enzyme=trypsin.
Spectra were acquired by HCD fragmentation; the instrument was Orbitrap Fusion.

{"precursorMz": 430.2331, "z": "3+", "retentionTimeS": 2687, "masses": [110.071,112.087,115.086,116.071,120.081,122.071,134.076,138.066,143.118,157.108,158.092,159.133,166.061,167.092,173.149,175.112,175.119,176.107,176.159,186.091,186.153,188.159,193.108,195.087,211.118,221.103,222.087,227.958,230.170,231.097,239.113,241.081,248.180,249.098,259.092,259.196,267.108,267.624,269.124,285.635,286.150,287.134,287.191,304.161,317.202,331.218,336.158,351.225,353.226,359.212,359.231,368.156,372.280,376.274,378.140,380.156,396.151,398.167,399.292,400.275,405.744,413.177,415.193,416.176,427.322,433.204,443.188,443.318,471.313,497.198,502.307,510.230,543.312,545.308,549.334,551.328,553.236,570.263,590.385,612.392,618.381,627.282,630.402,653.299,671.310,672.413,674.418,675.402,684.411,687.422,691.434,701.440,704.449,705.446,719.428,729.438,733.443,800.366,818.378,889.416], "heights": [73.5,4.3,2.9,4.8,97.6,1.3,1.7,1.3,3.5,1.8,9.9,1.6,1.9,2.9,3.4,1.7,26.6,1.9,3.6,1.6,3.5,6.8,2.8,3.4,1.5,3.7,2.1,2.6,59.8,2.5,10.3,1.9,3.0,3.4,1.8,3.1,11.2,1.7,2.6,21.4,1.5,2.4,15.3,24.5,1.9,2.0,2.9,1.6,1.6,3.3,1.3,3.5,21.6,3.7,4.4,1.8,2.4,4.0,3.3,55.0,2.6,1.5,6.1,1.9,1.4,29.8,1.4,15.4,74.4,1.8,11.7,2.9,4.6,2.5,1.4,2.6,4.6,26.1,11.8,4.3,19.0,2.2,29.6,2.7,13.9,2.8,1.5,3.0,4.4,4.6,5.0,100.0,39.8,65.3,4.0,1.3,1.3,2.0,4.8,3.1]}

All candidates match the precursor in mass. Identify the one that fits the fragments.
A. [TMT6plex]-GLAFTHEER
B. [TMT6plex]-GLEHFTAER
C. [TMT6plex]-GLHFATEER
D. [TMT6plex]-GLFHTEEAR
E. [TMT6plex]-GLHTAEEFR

A, i.e. [TMT6plex]-GLAFTHEER.

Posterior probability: 99%
Fragment matches: immonium H (110.071), immonium R-NH3 (112.087), immonium F (120.081), y1-H2O (157.108), y1-NH3 (158.092), y1 (175.119), internal TH-CO (211.118), internal TH-H2O (221.103), cleaved tag (230.170), internal EE-CO (231.097), internal TH (239.113), internal EE-H2O (241.081), internal HE-H2O (249.098), internal EE (259.092), a1 (259.196), internal HE (267.108), y4^2 (285.635), y2-H2O (286.150), y2-NH3 (287.134), b1 (287.191), y2 (304.161), y5^2 (336.158), internal THE (368.156), a2 (372.280), internal HEE-H2O (378.140), internal HEE (396.151), b2 (400.275), y3-H2O (415.193), y3-NH3 (416.176), y3 (433.204), a3 (443.318), b3 (471.313), internal THEE (497.198), y4-NH3 (553.236), y4 (570.263), a4 (590.385), b4 (618.381), y5-H2O (653.299), y5 (671.310), a5 (691.434), b5 (719.428), y6-H2O (800.366), y6 (818.378), y7 (889.416)